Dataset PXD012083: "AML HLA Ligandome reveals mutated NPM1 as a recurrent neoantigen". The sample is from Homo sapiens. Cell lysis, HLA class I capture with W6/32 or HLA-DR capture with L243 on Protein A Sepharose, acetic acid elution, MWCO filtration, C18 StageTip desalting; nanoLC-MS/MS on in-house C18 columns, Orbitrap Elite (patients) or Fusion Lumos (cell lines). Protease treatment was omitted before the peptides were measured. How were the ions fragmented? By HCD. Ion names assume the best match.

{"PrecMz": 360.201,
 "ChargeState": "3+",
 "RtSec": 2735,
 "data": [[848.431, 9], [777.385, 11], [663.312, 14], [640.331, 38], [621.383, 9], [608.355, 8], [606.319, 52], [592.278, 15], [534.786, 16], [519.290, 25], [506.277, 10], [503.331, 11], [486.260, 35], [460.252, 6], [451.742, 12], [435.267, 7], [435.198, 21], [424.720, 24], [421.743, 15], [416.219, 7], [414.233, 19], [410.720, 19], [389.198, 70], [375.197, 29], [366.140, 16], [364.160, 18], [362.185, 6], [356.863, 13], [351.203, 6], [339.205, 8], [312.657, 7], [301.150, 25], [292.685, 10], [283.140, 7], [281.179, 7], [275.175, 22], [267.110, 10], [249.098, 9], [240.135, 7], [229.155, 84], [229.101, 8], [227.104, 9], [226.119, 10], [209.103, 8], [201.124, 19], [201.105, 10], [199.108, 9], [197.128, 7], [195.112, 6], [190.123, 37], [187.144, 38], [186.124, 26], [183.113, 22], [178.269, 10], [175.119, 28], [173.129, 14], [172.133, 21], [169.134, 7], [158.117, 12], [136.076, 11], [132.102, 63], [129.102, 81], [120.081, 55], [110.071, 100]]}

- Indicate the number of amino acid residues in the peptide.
  Peptide length = 10 residues.

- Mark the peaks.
  110.07 [imm. H]; 389.20 [b7++]; 132.10 [y1]; 640.33 [b6]; 186.12 [b2]; 301.15 [b3]; 424.72 [b8++]; 435.20 [internal PEHA]; 414.23 [b4]; 364.16 [internal PEH]; 777.39 [b7]; 199.11 [b4-NH3++]; 848.43 [b8]; 283.14 [b3-H2O]

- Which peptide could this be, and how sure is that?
  GKDLPEHAVL 99%

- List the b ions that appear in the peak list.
  b2, b3, b4, b6, b7 and b8.